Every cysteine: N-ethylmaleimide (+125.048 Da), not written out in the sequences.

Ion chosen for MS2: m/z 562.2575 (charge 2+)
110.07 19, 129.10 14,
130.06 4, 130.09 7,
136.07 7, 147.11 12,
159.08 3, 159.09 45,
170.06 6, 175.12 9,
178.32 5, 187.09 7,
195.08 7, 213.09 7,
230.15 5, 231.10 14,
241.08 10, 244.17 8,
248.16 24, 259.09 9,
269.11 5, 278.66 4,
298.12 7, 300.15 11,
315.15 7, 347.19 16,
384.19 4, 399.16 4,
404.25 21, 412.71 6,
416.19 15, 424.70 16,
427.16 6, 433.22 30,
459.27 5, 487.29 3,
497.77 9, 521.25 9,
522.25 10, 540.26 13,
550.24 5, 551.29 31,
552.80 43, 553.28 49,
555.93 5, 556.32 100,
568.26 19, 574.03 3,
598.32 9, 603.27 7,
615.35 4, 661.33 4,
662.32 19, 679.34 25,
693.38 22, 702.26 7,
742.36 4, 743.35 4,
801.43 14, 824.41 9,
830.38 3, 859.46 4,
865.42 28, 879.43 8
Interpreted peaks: y1 +K 147.11, y2 +T 248.16, y4 +GV 404.25, y5 +M[Oxidation] 551.29, y6 +Q 679.34, y7 +W 865.42, y7 2+ 433.22, b2 +EE 259.09, y1-H2O 129.10, y1-NH3 130.09, y2-H2O 230.15, y5-CH4SO 487.29, y6-H2O 661.33, y6-NH3 662.32, y7-CH4SO 801.43, y7-NH3 2+ 424.70, b2-H2O 241.08, b3-H2O 427.16, b5-H2O 702.26, a2 231.10, immonium W 159.09
First choice: EEWQM[Oxidation]GVTK
Match probability: 0.99
Molecular formula: C48H74N12O17S
Matched intensity: 41%
Cleavages seen: 6 of 8
Observed mass: 1122.500 Da

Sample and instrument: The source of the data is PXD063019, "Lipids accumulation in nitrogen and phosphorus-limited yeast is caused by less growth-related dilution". Species listed for the study: Yarrowia lipolytica and Rhodotorula toruloides. Sample details: strain: IFO0880; material: cells; method: label-free data-dependent acquisition, Orbitrap Fusion Lumos. Protein cleavage by trypsin. Dissociation method: HCD.